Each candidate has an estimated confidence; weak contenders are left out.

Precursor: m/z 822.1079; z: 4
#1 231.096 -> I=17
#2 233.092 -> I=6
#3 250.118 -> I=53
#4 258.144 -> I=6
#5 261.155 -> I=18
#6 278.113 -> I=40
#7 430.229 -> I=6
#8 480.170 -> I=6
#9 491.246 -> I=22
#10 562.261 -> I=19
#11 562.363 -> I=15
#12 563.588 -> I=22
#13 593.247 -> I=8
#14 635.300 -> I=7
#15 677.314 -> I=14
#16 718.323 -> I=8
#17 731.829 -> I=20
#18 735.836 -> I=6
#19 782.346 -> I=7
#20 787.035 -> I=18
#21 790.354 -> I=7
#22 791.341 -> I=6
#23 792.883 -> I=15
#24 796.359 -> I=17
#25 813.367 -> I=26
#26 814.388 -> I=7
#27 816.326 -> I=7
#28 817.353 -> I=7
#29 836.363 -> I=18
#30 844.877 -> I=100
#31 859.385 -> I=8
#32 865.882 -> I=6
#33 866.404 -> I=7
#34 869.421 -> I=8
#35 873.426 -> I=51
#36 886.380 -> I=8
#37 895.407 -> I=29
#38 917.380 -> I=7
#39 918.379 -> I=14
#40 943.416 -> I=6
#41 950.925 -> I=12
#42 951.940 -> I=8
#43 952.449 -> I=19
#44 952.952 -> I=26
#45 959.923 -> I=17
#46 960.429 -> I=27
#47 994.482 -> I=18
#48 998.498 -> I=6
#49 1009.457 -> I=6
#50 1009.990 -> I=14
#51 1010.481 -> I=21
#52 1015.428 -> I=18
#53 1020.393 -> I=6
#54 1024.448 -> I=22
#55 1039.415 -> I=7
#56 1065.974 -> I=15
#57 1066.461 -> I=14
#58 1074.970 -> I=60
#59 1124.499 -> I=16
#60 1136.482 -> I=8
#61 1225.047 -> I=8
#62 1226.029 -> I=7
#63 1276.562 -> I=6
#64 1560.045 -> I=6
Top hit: NYSDLDQSNVTEETPEGEEHHPVADTENK via the M+1 peak
Probability correct: 90%
Alternative assignments: none found
Protein match: SERPINE1 mRNA-binding protein 1 (SERBP1, Q8NC51)
Protein positions: 245-273
Species: Homo sapiens
Peaks accounted for:
#1 231.096 -> I=17 <int TE>
#2 233.092 -> I=6 <?>
#3 250.118 -> I=53 <a2>
#4 258.144 -> I=6 <?>
#5 261.155 -> I=18 <y2>
#6 278.113 -> I=40 <b2>
#7 430.229 -> I=6 <?>
#8 480.170 -> I=6 <b4>
#9 491.246 -> I=22 <y4>
#10 562.261 -> I=19 <?>
#11 562.363 -> I=15 <?>
#12 563.588 -> I=22 <y15^3+>
#13 593.247 -> I=8 <b5>
#14 635.300 -> I=7 <?>
#15 677.314 -> I=14 <y6>
#16 718.323 -> I=8 <?>
#17 731.829 -> I=20 <y13^2+>
#18 735.836 -> I=6 <?>
#19 782.346 -> I=7 <?>
#20 787.035 -> I=18 <?>
#21 790.354 -> I=7 <?>
#22 791.341 -> I=6 <?>
#23 792.883 -> I=15 <?>
#24 796.359 -> I=17 <y14^2+>
#25 813.367 -> I=26 <?>
#26 814.388 -> I=7 <?>
#27 816.326 -> I=7 <?>
#28 817.353 -> I=7 <prec-H2O^4+>
#29 836.363 -> I=18 <y15-NH3^2+>
#30 844.877 -> I=100 <y15^2+>
#31 859.385 -> I=8 <?>
#32 865.882 -> I=6 <?>
#33 866.404 -> I=7 <?>
#34 869.421 -> I=8 <?>
#35 873.426 -> I=51 <y8>
#36 886.380 -> I=8 <?>
#37 895.407 -> I=29 <y16^2+>
#38 917.380 -> I=7 <?>
#39 918.379 -> I=14 <?>
#40 943.416 -> I=6 <?>
#41 950.925 -> I=12 <y17-H2O^2+>
#42 951.940 -> I=8 <?>
#43 952.449 -> I=19 <?>
#44 952.952 -> I=26 <?>
#45 959.923 -> I=17 <y17^2+>
#46 960.429 -> I=27 <y17^2+ isotope>
#47 994.482 -> I=18 <?>
#48 998.498 -> I=6 <?>
#49 1009.457 -> I=6 <?>
#50 1009.990 -> I=14 <?>
#51 1010.481 -> I=21 <y9>
#52 1015.428 -> I=18 <y18-H2O^2+>
#53 1020.393 -> I=6 <b9-NH3>
#54 1024.448 -> I=22 <y18^2+>
#55 1039.415 -> I=7 <?>
#56 1065.974 -> I=15 <y19-H2O^2+>
#57 1066.461 -> I=14 <y19-NH3^2+>
#58 1074.970 -> I=60 <y19^2+>
#59 1124.499 -> I=16 <y20^2+>
#60 1136.482 -> I=8 <b10>
#61 1225.047 -> I=8 <y22^2+>
#62 1226.029 -> I=7 <?>
#63 1276.562 -> I=6 <?>
#64 1560.045 -> I=6 <?>

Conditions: Sample species: Homo sapiens. Sample details: strain: NB4; material: cells; medium: RPMI-1640; method: label-free nanoLC-MS/MS, Q Exactive, Top10 HCD. The technique used to fragment the peptides was HCD.